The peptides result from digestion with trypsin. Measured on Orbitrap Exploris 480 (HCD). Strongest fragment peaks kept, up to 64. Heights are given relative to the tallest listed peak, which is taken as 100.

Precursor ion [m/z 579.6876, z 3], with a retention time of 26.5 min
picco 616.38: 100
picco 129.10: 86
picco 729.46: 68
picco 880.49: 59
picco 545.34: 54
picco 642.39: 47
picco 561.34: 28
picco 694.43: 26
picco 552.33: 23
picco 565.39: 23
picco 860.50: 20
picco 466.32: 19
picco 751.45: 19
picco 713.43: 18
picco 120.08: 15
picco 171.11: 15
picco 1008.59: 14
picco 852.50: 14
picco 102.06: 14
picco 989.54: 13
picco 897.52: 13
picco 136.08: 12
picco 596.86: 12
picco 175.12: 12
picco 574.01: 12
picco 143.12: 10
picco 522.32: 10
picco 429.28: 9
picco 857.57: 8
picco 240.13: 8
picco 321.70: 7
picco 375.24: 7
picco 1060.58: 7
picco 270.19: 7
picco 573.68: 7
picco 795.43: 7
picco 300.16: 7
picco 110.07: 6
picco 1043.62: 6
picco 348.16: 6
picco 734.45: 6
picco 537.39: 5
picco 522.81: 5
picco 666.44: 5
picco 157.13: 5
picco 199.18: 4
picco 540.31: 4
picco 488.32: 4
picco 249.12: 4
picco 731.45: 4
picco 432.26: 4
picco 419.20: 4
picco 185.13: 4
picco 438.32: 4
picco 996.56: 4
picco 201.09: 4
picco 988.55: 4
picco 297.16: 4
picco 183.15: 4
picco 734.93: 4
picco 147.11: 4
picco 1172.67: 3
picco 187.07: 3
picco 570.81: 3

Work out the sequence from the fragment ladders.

The precursor is at m/z 579.6876, its charge is 3+, and its neutral mass is 1736.041 Da.

y series, C-terminal end first, starting from the mass of water plus a proton (19.018):
y1 175.12: +156.10 = R
y3 375.24: +200.12 = possibly L/I + S, or T + V
y4 488.32: +113.08 = L/I
y5 545.34: +57.02 = G
y6 616.38: +71.04 = A
y7 729.46: +113.08 = L/I
y8 857.57: +128.11 = K
y10 1043.62: +186.05 = possibly A + D, or E + G
y11 1172.67: +129.05 = E
Delta mass, final y ion to intact peptide (MH+): 564.38 = residues left unassigned

b series, N-terminal residue first, counted from a proton (1.007):
b2 270.19: +269.18 = possibly L/I + R
b4 466.32: +196.13 = possibly P + V
b5 565.39: +99.07 = V
b6 694.43: +129.04 = E
b7 751.45: +57.02 = G
b8 880.49: +129.04 = E
b9 1008.59: +128.10 = K

What the steps support is [269.18 Da][196.13 Da]VEGEKLAGL[200.12 Da]R; they leave the rest open. L is written for L/I.

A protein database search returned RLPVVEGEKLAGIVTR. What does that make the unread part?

The gap of 269.18 is RL, calculated 269.185.
The gap of 196.13 is PV, calculated 196.121.
The gap of 200.12 is VT, calculated 200.116.
Peptide mass: 1736.031 Da (calculated).

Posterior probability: 99%
Annotation: 175.12 = y1, 375.24 = y3, 488.32 = y4, 545.34 = y5, 616.38 = y6, 729.46 = y7, 857.57 = y8, 429.28 = y8^2, 1043.62 = y10, 522.32 = y10^2, 1172.67 = y11, 270.19 = b2, 466.32 = b4, 565.39 = b5, 694.43 = b6, 751.45 = b7, 880.49 = b8, 1008.59 = b9, 561.34 = b10^2, 596.86 = b11^2, 552.33 = b10-H2O^2, 438.32 = a4, 537.39 = a5, 666.44 = a6, 852.50 = a8, 573.68 = p-H2O^3, 574.01 = p-NH3^3, 157.13 = internal LA-CO, 185.13 = internal LA, 187.07 = internal EG, 102.06 = imm. E
Apparently also in the isolation window: VAEFAPIAVSR, charge 2, m/z 580.33; its peaks: 171.11 = b2, 300.16 = b3, 432.26 = y4, 642.39 = y6, 713.43 = y7, 860.50 = y8, 989.54 = y9, 1060.58 = y10